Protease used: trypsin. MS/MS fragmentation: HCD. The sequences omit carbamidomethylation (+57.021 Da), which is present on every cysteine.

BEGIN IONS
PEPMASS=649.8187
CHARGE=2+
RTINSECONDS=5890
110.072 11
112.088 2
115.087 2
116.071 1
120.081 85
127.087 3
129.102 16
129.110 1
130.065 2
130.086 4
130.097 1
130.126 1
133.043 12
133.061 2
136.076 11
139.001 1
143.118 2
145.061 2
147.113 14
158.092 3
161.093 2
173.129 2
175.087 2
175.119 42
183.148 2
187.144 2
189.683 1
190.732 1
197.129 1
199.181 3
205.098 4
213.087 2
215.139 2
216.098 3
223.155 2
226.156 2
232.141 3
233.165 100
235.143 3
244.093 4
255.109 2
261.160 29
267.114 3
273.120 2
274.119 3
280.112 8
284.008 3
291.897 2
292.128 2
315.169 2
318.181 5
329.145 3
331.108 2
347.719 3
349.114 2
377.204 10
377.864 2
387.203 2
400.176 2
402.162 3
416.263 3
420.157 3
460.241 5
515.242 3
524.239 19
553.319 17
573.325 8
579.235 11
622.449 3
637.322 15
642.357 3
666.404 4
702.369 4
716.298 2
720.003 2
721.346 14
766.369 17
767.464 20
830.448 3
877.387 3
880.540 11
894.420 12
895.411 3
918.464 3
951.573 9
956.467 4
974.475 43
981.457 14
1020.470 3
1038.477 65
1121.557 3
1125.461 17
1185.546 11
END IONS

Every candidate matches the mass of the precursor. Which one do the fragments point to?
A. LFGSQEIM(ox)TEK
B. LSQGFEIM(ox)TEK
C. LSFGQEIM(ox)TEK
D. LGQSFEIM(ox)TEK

LFGSQEIM(ox)TEK, labeled A.

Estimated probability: 0.99
Assignments:
147.113 → y1
377.204 → y3
524.239 → y4
637.322 → y5
766.369 → y6
894.420 → y7
981.457 → y8
1038.477 → y9
1185.546 → y10
261.160 → b2
318.181 → b3
129.102 → y1-H2O
130.086 → y1-NH3
460.241 → y4-CH4SO
573.325 → y5-CH4SO
702.369 → y6-CH4SO
974.475 → y9-CH4SO
1020.470 → y9-H2O
387.203 → b4-H2O
233.165 → a2
145.061 → internal-GS
205.098 → internal-FG
216.098 → internal-SQ
255.109 → internal-GSQ-H2O
273.120 → internal-GSQ
274.119 → internal-FGS-H2O
292.128 → internal-FGS
402.162 → internal-GSQE
120.081 → Imm-F
Probable co-eluting peptide: TSCALTIHAIGR, 2+, precursor 650.34. Ions: y1 175.119, y2 232.141, y4 416.263, b4 420.157, y5 553.319, y6 666.404, y8 880.540, y9 951.573